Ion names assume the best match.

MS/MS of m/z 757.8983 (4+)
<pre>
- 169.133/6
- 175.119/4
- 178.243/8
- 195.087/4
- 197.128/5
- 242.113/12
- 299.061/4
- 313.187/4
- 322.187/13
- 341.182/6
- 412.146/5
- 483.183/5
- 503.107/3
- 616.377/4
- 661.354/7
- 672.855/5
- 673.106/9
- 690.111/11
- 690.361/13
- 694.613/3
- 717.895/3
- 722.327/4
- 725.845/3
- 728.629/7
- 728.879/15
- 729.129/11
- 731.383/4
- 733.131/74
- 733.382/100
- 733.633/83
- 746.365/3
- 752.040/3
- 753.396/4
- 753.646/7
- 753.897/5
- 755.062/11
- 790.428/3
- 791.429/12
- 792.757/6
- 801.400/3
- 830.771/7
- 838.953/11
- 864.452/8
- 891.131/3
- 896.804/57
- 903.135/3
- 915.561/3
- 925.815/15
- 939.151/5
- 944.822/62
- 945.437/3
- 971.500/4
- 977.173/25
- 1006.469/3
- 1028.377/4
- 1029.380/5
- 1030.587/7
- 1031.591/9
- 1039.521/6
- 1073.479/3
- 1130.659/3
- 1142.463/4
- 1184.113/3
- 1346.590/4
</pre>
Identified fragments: y1 (175.119), y2 (322.187), y9 (1030.587), y12++ (661.354), y13++ (717.895), y14++ (791.429), y19+++ (731.383), y20+++ (755.062), y21+++ (792.757), y22+++ (830.771), y23+++ (864.452), y24+++ (896.804), y25+++ (925.815), y25++++ (694.613), y26+++ (944.822), y27+++ (977.173), y27++++ (733.131), b2 (197.128), b4 (341.182), b18++ (971.500), b26+++ (903.135), y7-NH3 (801.400), a2 (169.133), a4 (313.187), parent-H2O++++ (753.396), parent-NH3++++ (753.646), internal-PGS (242.113), y27++++ isotope (733.382), y27++++ 2nd isotope (733.633), parent-NH3++++ isotope (753.897), y9 isotope (1031.591)
Candidates, best first:
- VPGSPTNLANRQPDFISFGLVGGRPEFR: confident, 99%
Monoisotopic mass: 3027.5679 Da; Precursor mass error: -1.3 ppm; Explained intensity: 76%; Neutral mass: 3027.564 Da

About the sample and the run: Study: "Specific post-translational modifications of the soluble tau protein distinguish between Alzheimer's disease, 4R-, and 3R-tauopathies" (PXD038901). The sample originates from Homo sapiens. Recorded for this sample: material: post mortem brain cortex. Peptides were produced with trypsin as the protease. Instrument used: Orbitrap Fusion Lumos. Fragmentation used: HCD.